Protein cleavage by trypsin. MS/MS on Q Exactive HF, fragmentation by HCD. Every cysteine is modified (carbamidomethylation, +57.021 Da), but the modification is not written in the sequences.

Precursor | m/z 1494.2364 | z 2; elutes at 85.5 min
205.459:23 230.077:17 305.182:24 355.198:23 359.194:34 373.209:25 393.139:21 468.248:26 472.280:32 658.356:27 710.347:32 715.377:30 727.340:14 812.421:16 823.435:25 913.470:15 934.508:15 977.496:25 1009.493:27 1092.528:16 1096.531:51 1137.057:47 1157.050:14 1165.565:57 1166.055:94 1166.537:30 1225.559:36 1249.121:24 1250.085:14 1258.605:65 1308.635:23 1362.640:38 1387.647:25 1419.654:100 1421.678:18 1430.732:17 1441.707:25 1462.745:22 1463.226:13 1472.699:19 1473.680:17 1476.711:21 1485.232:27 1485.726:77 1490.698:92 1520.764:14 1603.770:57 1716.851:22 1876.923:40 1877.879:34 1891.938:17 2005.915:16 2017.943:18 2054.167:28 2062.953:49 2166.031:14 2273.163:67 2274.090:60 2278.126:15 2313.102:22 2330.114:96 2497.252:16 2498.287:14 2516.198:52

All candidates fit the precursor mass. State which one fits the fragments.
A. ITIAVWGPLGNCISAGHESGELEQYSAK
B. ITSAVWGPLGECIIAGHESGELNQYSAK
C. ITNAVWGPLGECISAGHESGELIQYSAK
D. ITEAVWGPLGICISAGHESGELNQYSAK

B; ITSAVWGPLGECIIAGHESGELNQYSAK. Count the b and y ions that match: 3 for A, 27 for B, 3 for C and 12 for D.

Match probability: 99%
Peak annotations:
- y13+, 1419.654
- y22+, 2330.114
- y14+, 1490.698
- prec-NH3++, 1485.726
- y23++, 1258.605
- y22++, 1165.565
- y15+, 1603.770
- y23+, 2516.198
- y10+, 1096.531
- y19+, 2062.953
- y21++, 1137.057
- y17+, 1876.923
- y12+, 1362.640
- y11+, 1225.559
- internal TSAV, 359.194
- b5+, 472.280
- y6+, 710.347
- b7+, 715.377
- prec-H2O++, 1485.232
- b6+, 658.356
- y9+, 1009.493
- y4+, 468.248
- b4+, 373.209
- y7+, 823.435
- y3+, 305.182
- b4-H2O+, 355.198
- y16+, 1716.851
- y22-NH3+, 2313.102
- y14-H2O+, 1472.699
- b18+, 1891.938
- y14-NH3+, 1473.680
- b8+, 812.421
- y18+, 2005.915
- b22+, 2278.126
- y23-NH3++, 1250.085
- y22-NH3++, 1157.050